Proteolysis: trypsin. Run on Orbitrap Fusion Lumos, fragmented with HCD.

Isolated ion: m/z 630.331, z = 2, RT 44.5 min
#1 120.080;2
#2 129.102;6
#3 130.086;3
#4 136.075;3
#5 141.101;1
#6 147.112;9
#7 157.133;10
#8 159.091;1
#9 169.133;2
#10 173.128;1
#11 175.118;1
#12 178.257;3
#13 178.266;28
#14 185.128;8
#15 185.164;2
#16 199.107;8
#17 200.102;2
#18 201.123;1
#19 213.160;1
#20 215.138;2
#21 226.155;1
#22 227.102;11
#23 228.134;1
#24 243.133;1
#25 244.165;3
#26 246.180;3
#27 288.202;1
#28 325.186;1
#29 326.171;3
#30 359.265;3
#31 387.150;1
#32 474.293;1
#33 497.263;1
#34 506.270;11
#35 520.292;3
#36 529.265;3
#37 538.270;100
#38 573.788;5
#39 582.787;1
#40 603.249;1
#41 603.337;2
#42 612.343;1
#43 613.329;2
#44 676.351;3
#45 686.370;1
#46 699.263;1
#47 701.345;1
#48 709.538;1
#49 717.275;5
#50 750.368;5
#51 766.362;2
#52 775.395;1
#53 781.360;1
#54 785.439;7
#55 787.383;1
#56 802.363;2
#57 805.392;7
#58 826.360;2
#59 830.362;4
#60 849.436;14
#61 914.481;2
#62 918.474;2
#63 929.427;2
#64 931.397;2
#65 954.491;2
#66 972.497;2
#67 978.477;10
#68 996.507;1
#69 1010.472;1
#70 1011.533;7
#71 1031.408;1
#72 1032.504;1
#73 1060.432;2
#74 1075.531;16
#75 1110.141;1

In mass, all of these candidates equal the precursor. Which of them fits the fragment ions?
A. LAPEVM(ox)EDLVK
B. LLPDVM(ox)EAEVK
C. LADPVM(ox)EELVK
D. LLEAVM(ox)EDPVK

Best fit: A
Looking at matched b and y ions, we get 12 for A, 3 for B, 7 for C and 3 for D.

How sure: secure, 99%
Peak identities:
y1-H2O	129.102
y1-NH3	130.086
y1	147.112
a2	157.133
b2	185.128
internal-LV-CO	185.164
internal-PE-CO	199.107
internal-LV	213.160
internal-PE	227.102
y2	246.180
internal-PEV	326.171
y3	359.265
y4	474.293
y9-CH4SO++	506.270
y9-H2O++	529.265
y9++	538.270
y10++	573.788
y5	603.337
y6-CH4SO	686.370
internal-PEVM(ox)ED	717.275
y6	750.368
y7-CH4SO	785.439
y7	849.436
y8-CH4SO	914.481
y8	978.477
y9-CH4SO	1011.533
y9	1075.531